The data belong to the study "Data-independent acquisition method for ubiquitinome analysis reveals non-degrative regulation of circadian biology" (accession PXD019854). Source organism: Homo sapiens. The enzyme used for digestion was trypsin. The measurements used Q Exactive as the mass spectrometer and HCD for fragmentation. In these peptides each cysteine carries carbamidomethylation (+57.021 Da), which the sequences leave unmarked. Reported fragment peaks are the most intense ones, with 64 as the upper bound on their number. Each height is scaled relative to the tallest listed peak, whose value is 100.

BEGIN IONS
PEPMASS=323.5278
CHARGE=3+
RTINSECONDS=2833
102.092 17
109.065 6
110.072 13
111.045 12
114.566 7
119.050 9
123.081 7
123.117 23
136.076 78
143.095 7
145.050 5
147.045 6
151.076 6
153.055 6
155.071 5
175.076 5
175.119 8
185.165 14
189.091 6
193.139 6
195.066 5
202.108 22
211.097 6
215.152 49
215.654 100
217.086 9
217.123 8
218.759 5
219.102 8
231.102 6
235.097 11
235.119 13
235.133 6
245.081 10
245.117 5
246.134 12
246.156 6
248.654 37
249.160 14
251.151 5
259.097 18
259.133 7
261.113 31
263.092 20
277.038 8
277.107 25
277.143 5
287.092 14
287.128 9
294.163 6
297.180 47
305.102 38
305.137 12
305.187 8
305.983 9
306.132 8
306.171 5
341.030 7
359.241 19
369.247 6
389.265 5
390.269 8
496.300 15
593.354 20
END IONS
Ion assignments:
mz,ion
110.072,Imm-H
136.076,Imm-Y
175.119,y1
246.156,y2
248.654,y4^2+
249.160,a2
297.180,y5^2+
359.241,y3
496.300,y4
593.354,y5
Possible identities:
1. YIVPHLAR	99%
Modifications: none | Molecular formula: C46H73N13O10 | Mass error: +1.3 ppm | Bonds covered: 5 of 7 | Protein match: BTB/POZ domain-containing protein 3 (BTBD3, Q9Y2F9) | Species: Homo sapiens | Stretches of unproven order: Y1-V3